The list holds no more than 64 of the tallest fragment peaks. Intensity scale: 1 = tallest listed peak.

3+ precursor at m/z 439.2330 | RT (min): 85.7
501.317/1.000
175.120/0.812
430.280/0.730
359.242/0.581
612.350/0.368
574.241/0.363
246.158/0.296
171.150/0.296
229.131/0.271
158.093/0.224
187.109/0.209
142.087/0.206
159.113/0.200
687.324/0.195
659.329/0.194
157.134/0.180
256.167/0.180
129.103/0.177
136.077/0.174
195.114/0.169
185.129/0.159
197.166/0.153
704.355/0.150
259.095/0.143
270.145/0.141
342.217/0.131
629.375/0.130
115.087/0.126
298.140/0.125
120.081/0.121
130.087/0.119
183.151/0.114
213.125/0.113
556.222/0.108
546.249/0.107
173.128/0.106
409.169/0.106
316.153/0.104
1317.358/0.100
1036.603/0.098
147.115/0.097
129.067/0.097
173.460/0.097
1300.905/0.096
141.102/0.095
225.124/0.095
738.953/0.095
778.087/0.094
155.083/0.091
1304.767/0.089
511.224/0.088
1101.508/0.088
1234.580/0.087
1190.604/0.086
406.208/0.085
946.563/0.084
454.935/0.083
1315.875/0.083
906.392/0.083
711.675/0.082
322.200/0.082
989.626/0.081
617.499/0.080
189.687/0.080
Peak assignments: 501.317 = y5 | 175.120 = y1 | 430.280 = y4 | 359.242 = y3 | 612.350 = y6-NH3 | 574.241 = b4 | 246.158 = y2 | 229.131 = y2-NH3 | 158.093 = y1-NH3 | 159.113 = a1 | 687.324 = b5 | 659.329 = a5 | 157.134 = int(AL-CO) | 256.167 = int(AAL) | 185.129 = int(AL) | 259.095 = int(EE) | 342.217 = y3-NH3 | 629.375 = y6 | 298.140 = b2-H2O | 316.153 = b2
Proposed peptides:
  K(cm)EEELQAALAR (75%)
  another sequence or form (25%)

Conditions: The sample derives from Homo sapiens. Experimental condition: material: immortalized podocytes, streptavidin pulldown; treatment: BioID bait Cdc42; genotype: nucleotide-free mutant. Protease: trypsin. Acquired on Orbitrap Fusion.